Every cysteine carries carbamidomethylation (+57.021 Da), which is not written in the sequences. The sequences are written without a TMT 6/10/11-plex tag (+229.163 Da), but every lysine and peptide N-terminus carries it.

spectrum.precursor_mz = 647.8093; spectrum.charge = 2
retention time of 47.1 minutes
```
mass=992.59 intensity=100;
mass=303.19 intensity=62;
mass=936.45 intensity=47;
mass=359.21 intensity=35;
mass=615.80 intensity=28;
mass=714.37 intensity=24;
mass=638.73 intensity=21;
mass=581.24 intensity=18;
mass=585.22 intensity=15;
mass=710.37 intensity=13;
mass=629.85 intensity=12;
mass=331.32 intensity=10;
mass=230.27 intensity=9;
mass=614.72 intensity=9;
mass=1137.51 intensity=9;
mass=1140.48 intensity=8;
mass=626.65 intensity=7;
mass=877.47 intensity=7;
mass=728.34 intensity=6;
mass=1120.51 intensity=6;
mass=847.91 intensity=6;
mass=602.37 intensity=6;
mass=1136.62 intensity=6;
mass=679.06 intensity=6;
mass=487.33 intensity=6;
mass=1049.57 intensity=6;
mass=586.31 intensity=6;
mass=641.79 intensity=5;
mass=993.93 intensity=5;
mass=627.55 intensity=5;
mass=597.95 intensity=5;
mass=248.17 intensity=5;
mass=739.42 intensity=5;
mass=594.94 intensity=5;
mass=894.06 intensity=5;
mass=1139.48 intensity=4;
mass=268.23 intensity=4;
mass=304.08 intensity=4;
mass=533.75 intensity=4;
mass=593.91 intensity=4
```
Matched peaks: 303.19 y3, 331.32 a1, 359.21 b1, 581.24 y5, 585.22 b3, 586.31 b3 iso1, 638.73 prec-H2O++, 710.37 y6, 714.37 b4, 877.47 b5, 936.45 y8, 992.59 b6, 1049.57 b7, 1120.51 b8
What it could be:
1. EPEEYN(+0.98)GAR | high, 99%
Modifications: deamidation on N6; Monoisotopic mass: 1293.6040 Da; Error: +0.0 ppm; Share of listed intensity explained: 67%; Backbone bonds with an ion: 7 of 8; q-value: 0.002; Protein's organism: Paratrimastix pyriformis; Observed mass: 1293.604 Da; Order not fixed by the main ion series: P2-E3

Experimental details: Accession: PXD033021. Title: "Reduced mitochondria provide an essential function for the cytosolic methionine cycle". This one is from Paratrimastix pyriformis. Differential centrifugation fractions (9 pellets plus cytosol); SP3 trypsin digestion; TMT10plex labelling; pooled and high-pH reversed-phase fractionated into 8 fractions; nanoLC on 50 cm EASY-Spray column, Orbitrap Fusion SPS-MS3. Sample conditions: material: cells; tmt channels: differential centrifugation subcellular fractions (LOPIT). The protein sample was treated with trypsin for digestion. Run on Orbitrap Fusion, fragmented with CID. Expect fragment mass errors of up to 0.5 m/z.